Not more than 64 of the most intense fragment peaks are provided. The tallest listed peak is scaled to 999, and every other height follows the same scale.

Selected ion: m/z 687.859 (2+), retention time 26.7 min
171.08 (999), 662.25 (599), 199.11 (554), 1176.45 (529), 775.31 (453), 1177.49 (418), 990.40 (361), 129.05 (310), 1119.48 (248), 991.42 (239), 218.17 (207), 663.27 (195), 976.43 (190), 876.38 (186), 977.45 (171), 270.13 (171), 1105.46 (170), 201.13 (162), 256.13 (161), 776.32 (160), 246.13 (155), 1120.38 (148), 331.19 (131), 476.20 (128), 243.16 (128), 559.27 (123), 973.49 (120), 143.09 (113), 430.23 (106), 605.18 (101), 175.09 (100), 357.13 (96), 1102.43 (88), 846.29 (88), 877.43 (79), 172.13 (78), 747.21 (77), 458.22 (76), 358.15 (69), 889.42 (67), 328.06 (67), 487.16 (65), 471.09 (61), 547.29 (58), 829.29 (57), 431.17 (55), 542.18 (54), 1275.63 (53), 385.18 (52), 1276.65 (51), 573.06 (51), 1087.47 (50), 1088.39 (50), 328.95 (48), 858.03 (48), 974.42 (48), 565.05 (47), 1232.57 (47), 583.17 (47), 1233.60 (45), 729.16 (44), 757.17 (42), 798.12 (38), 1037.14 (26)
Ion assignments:
218.17  y2 +KA
331.19  y3 +L
430.23  y4 +V
559.27  y5 +E
775.31  y7 +DT
889.42  y8 +N
976.43  y9 +S
1105.46  y10 +E
1176.45  y11 +A
1275.63  y12 +V
199.11  b2 +VV
270.13  b3 +A
201.13  y2-NH3
542.18  y5-NH3
1087.47  y10-H2O
583.17  b6-NH3
171.08  a2
458.22  a5
776.32  y7 M+1
1177.49  y11 M+1
1276.65  y12 M+1
Leading candidate: VVAESNDTEVLKA
Confidence: 0.99
PTMs: none | Formula: C58H99N15O23 | Backbone bonds with an ion: 10 of 12 | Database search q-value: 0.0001 | Residues the ladder does not order: D7-T8, K12-A13

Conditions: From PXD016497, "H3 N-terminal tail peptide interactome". Material from Xenopus laevis was analysed. The sample: material: egg extract; extract: biotinylated H3.3 N-terminal tail peptide pull-down, streptavidin beads. Protease used: trypsin. Acquisition details: instrument Orbitrap Fusion, fragmentation HCD. Fragment masses are of low resolution, good to about 0.5 m/z.